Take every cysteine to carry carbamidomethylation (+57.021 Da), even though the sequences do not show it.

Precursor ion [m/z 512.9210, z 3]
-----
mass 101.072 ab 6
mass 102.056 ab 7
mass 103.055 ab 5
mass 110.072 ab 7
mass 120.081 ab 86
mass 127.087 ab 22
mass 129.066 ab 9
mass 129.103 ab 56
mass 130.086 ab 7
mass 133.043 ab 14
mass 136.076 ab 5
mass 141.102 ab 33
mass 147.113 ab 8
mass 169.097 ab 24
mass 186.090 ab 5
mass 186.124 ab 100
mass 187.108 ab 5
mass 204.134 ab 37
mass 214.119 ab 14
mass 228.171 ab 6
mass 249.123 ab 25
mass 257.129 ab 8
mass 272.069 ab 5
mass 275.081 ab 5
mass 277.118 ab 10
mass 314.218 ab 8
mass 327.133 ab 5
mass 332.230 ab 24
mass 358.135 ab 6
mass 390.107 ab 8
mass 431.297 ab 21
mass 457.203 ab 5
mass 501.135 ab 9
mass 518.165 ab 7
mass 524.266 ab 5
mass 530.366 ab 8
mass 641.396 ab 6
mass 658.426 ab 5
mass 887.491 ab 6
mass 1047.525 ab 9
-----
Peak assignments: 147.113 = y1, 204.134 = y2, 332.230 = y3, 431.297 = y4, 530.366 = y5, 658.426 = y6, 887.491 = y8, 1047.525 = y9, 524.266 = y9++, 214.119 = b2, 129.103 = y1-H2O, 130.086 = y1-NH3, 187.108 = y2-NH3, 314.218 = y3-H2O, 641.396 = y6-NH3, 186.124 = a2, 228.171 = int VK, 249.123 = int FE-CO, 275.081 = int CN, 277.118 = int FE, 358.135 = int NDQ, 390.107 = int CND, 457.203 = int NDQV, 518.165 = int CNDQ, 101.072 = imm(Q), 102.056 = imm(E), 120.081 = imm(F), 133.043 = imm(C(cam))
Sequence: NVFECNDQVVKGK
Conf.: 0.99
Elemental formula: C65H105N19O22S
Monoisotopic mass: 1535.7402 Da
Mass error: +0.6 ppm
Share of listed intensity explained: 78%
Bonds covered: 9 of 12
Protein: Integrin alpha-M (ITGAM, P11215)
Residues: 634-646
Protein's organism: Homo sapiens
Measured neutral mass: 1535.741 Da
Stretches of unproven order: N1-V2, F3-E4, N6-D7

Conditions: Material from Homo sapiens was analysed. Recorded for this sample: material: peripheral blood mononuclear cells; treatment: untreated control; extract: cytoplasmic proteins; method: LC-MS/MS, Q Exactive. Digest: trypsin. Fragmentation type: HCD.